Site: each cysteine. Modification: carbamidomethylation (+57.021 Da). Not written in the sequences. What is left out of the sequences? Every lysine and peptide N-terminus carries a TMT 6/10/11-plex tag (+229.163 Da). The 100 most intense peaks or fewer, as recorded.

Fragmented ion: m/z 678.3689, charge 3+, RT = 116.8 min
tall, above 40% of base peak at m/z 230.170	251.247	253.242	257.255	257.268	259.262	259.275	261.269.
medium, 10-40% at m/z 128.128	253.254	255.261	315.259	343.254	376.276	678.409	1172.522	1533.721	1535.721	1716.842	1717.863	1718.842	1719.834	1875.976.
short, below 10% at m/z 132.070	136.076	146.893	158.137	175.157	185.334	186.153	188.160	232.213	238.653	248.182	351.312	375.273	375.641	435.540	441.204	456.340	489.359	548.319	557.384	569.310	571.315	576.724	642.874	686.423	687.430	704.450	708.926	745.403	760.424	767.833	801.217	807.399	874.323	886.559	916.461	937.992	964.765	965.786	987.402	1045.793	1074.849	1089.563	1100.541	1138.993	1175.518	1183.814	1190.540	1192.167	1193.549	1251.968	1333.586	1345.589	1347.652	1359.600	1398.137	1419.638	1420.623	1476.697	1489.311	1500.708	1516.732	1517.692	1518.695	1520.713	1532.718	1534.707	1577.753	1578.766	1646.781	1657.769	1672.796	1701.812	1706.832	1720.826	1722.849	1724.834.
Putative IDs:
* LITETQYNDNTLK, carrying a sodium ion in place of a proton (+21.982 Da) at an undetermined site [30%]
Assigned peaks:
ion	m/z
y1	376.276
y2	489.359
y4	704.450
y9	1347.652
y10	1476.697
y11	1577.753
b1	343.254
b2	456.340
b3	557.384
b4	686.423
y4-NH3	687.430
y7-H2O	1100.541
a1	315.259
immonium Y	136.076
intact tag	230.170
reporter ion	128.128
y11 iso1	1578.766

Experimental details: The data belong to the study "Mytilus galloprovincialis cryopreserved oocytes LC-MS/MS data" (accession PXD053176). The sample originates from Mytilus galloprovincialis. Sample details: material: oocytes; multiplexed conditions: seawater control, DMSO 1.5 M, ethylene glycol 1.5 M, each cryoprotectant with flash freezing or monitored slow freezing; fraction: 4. Digestion was done with trypsin. The mass spectrometer used for acquisition was LTQ Orbitrap Elite.